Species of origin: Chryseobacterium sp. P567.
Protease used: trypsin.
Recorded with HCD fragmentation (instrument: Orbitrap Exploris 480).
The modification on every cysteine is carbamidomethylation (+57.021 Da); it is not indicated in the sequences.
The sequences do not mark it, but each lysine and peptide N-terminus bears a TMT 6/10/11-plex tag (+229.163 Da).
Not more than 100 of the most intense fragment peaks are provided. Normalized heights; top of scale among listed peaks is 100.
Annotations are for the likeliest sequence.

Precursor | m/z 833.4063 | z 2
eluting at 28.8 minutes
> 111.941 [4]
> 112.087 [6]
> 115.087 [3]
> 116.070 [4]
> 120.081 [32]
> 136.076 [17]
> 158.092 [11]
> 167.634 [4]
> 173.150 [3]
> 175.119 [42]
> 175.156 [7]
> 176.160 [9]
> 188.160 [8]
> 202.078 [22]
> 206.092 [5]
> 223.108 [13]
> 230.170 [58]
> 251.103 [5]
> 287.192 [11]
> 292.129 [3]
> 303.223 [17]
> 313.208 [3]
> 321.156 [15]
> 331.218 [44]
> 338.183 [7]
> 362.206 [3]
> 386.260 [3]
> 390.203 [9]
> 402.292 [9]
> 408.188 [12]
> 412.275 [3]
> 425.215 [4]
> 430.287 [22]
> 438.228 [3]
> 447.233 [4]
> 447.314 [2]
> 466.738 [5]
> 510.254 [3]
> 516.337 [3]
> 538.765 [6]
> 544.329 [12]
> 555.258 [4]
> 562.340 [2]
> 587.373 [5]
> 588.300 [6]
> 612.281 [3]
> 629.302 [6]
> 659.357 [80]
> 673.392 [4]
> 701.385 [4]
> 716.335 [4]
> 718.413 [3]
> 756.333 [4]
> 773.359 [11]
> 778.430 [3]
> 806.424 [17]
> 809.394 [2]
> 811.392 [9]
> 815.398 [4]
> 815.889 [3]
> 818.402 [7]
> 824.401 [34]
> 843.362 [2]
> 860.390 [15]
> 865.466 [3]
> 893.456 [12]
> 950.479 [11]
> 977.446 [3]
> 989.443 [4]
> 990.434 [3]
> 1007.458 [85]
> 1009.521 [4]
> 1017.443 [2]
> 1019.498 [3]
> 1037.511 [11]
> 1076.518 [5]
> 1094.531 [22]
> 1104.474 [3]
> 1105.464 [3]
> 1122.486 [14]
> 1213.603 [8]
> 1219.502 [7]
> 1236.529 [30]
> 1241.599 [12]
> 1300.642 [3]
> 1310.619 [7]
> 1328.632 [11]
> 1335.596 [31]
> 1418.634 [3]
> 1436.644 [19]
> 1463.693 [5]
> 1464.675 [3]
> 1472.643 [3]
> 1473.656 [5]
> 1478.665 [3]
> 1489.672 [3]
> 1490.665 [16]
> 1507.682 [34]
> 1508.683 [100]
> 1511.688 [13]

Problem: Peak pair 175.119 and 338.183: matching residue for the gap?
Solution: Peak-to-peak difference 163.064; matches tyrosine (Y), residue mass 163.063.

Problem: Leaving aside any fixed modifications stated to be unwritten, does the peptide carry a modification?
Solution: No, none to report.

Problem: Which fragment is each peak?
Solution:
y1 +R: 175.119
y2 +Y: 338.183
y3 +S: 425.215
y5 +GF: 629.302
y6 +S: 716.335
y7 +G: 773.359
y8 +S: 860.390
y9 +F: 1007.458
y10 +D: 1122.486
y11 +N: 1236.529
y12 +V: 1335.596
b1 +T: 331.218
b2 +V: 430.287
b3 +N: 544.329
b4 +D: 659.357
b5 +F: 806.424
b6 +S: 893.456
b7 +G: 950.479
b8 +S: 1037.511
b9 +G: 1094.531
b10 +F: 1241.599
b11 +S: 1328.632
y1-NH3: 158.092
y2-NH3: 321.156
y3-NH3: 408.188
y4-NH3: 555.258
y5-NH3: 612.281
y7-NH3: 756.333
y8-NH3: 843.362
y9-H2O: 989.443
y9-NH3: 990.434
y10-H2O: 1104.474
y10-NH3: 1105.464
y11-NH3: 1219.502
b2-H2O: 412.275
b8-H2O: 1019.498
b9-H2O: 1076.518
b11-H2O: 1310.619
a1: 303.223
a2: 402.292
a3: 516.337
a5: 778.430
a6: 865.466
a8: 1009.521
a10: 1213.603
a11: 1300.642
precursor-H2O 2+: 824.401
internal-SY-CO: 223.108
internal-SY: 251.103
internal-FSG: 292.129
R-NH3 immonium: 112.087
F immonium: 120.081
Y immonium: 136.076
tag ion: 230.170

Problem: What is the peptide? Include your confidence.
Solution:
* TVNDFSGSGFSYR [high, 99%]

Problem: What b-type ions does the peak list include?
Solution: b1, b2, b3, b4, b5, b6, b7, b8, b9, b10 and b11.

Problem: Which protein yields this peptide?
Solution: TonB-dependent receptor (EU348_09535, A0A411DM21, Chryseobacterium indologenes), residues 722 to 734.

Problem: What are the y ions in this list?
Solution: y1, y2, y3, y5, y6, y7, y8, y9, y10, y11 and y12.